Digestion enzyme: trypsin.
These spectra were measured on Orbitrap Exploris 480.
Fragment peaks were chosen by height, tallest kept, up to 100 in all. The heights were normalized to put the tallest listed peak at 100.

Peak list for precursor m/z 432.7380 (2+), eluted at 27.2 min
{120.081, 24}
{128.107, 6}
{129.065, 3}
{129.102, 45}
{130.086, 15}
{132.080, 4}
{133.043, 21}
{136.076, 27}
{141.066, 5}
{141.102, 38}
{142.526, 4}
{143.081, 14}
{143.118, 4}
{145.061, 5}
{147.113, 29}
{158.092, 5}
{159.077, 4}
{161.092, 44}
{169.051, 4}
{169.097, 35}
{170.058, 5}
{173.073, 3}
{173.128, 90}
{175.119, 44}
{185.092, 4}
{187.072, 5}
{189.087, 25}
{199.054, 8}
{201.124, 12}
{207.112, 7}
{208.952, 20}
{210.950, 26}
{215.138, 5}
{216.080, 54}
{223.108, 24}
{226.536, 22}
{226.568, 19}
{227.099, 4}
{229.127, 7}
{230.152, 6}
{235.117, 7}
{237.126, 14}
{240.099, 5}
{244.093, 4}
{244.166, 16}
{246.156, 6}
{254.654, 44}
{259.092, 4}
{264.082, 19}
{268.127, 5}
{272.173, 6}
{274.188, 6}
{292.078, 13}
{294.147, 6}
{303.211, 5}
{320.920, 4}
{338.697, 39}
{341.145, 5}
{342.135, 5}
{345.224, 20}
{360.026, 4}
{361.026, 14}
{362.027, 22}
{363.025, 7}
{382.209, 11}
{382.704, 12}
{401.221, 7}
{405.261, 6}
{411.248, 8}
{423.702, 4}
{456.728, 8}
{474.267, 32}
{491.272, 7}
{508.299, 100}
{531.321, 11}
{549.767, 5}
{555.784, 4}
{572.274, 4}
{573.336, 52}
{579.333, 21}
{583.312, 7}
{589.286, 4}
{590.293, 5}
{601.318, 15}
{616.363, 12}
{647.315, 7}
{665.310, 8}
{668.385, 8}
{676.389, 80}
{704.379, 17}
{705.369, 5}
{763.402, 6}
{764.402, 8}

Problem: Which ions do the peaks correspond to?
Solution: 175.119 = y1 | 274.188 = y2 | 411.248 = y3 | 508.299 = y4 | 254.654 = y4^2 | 579.333 = y5 | 676.389 = y6 | 338.697 = y6^2 | 382.209 = y7^2 | 189.087 = b2 | 158.092 = y1-NH3 | 491.272 = y4-NH3 | 268.127 = b3-H2O | 161.092 = a2

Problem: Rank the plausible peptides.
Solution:
1. TSPAPHVR, firm, 99%

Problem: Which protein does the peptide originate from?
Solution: Ion-translocating oxidoreductase complex subunit D (rnfD, A0ABX5QTH9), residues 8 to 15.

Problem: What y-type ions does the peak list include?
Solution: y1, y2, y3, y4, y5, y6 and y7.

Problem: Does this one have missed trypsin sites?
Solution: Zero missed sites.